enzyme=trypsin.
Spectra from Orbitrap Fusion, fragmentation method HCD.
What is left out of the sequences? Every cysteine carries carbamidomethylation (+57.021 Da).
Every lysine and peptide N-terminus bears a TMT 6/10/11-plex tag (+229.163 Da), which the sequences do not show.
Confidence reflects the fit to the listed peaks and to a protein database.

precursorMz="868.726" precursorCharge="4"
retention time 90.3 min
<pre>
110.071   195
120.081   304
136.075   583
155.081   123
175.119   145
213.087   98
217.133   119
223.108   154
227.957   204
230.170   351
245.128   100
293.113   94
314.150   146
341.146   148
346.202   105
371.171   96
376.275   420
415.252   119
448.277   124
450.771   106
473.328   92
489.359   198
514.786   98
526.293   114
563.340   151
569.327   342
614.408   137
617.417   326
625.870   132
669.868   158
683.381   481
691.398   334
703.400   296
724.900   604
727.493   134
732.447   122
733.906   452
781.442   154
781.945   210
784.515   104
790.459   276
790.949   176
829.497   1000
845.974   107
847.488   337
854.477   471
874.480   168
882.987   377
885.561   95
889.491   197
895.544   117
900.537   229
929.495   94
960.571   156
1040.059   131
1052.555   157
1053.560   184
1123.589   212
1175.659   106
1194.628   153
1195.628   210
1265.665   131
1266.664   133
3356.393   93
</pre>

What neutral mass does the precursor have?
Taking the proton mass 1.00728 off the m/z and then multiplying by 4 gives 3470.875 Da.

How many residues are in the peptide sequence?
28 amino acid residues.

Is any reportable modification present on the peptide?
No, there is none to report.

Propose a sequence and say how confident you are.
TLVAIGTHDLDTLQGPFSYEALAPDQIK (secure)

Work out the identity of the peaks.
* 110.071 = immonium H
* 120.081 = immonium F
* 136.075 = immonium Y
* 155.081 = internal-GP
* 213.087 = internal-PD
* 217.133 = internal-PF-28
* 230.170 = tag ion
* 245.128 = internal-PF
* 293.113 = internal-YE
* 341.146 = internal-PDQ
* 376.275 = y1
* 415.252 = y5^2
* 450.771 = y6^2
* 489.359 = y2
* 569.327 = b9^2
* 614.408 = b4
* 617.417 = y3
* 625.870 = b10^2
* 683.381 = b11^2
* 724.900 = b12-18^2
* 727.493 = b5
* 732.447 = y4
* 733.906 = b12^2
* 781.442 = b13-18^2
* 781.945 = b13-18^2 M+1
* 784.515 = b6
* 829.497 = y5
* 845.974 = b14-17^2
* 854.477 = b14^2
* 874.480 = b15-17^2
* 882.987 = b15^2
* 885.561 = b7
* 900.537 = y6
* 1040.059 = b18-17^2
* 1194.628 = b20^2

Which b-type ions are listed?
b4, b5, b6, b7, b9, b10, b11, b12, b14, b15 and b20.